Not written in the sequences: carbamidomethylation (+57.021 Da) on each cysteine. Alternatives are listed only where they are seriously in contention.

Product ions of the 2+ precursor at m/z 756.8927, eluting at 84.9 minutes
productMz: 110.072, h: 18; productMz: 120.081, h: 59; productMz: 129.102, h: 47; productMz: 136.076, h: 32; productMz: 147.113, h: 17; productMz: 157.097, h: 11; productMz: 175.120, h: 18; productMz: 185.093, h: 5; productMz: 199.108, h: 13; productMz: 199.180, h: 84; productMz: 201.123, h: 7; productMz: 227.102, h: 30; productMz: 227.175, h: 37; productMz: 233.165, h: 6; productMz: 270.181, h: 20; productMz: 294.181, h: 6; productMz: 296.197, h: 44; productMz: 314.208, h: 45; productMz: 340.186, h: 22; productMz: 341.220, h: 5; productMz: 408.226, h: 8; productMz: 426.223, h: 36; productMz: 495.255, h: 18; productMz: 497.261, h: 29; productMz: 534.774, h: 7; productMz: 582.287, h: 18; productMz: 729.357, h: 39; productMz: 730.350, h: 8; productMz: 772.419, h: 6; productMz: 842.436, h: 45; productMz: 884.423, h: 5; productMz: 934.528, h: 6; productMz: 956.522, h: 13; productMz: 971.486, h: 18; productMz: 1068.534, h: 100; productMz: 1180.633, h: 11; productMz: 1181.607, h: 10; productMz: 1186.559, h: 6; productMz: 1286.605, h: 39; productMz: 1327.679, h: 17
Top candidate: LISMPEIFSSNFK [very strong]
Modified residues: none
Error: +1.0 ppm
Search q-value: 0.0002
Source protein: Programmed cell death 6-interacting protein isoform X1 (412662, A0A7M7RA11)
Residues: 336-348
Taxon: Apis mellifera
Interpreted peaks: 147.113 is y1+; 294.181 is y2+; 408.226 is y3+; 495.255 is y4+; 582.287 is y5+; 729.357 is y6+; 842.436 is y7+; 971.486 is y8+; 1068.534 is y9+; 534.774 is y9++; 1286.605 is y11+; 227.175 is b2+; 314.208 is b3+; 129.102 is y1-H2O+; 296.197 is b3-H2O+; 199.180 is a2+; 199.108 is internal PE-CO; 201.123 is internal IS; 227.102 is internal PE; 340.186 is internal PEI; 120.081 is Imm-F

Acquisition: The analysed material came from Apis mellifera. The protein sample was treated with trypsin for digestion. The spectra were recorded on Q Exactive.